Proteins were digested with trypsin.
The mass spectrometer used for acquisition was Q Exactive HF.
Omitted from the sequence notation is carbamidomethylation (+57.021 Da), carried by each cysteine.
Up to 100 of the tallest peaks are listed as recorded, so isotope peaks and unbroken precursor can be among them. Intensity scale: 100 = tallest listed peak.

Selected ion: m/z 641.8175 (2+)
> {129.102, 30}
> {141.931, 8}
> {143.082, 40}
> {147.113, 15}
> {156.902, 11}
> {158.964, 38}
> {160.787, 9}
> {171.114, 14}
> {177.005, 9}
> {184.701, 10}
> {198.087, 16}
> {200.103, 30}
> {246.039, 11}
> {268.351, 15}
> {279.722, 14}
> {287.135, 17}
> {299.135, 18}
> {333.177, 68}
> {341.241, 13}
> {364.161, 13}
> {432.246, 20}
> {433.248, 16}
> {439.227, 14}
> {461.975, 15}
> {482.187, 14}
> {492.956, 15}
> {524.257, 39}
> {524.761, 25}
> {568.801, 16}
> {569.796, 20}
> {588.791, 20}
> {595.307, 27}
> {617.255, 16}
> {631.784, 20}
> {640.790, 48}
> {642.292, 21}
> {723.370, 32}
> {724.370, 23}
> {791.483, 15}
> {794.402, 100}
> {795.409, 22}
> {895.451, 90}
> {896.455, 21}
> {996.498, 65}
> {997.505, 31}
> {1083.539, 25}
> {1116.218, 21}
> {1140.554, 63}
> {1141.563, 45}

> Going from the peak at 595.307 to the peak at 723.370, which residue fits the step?
Spacing 128.063 -> glutamine (Q), residue mass 128.059.

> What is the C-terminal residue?
K, lysine.

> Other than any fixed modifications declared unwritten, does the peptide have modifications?
No, there is none to report.

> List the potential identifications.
{"AAGSTTAQYVGEK": 0.99}

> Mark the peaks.
794.40  y7
895.45  y8
333.18  y3
996.50  y9
1140.55  y11
1141.56  y11 M+1
143.08  b2
723.37  y6
997.51  y9 M+1
200.10  b3
129.10  y1-18
595.31  y5
1083.54  y10
724.37  y6 M+1
795.41  y7 M+1
896.46  y8 M+1
432.25  y4
287.14  b4
147.11  y1
439.23  y8-18^2

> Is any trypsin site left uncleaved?
No missed sites.

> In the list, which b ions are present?
b2, b3 and b4.

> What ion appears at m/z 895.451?
mz=895.451; ion=y8; description=the last 8 residues (TAQYVGEK), charge 1+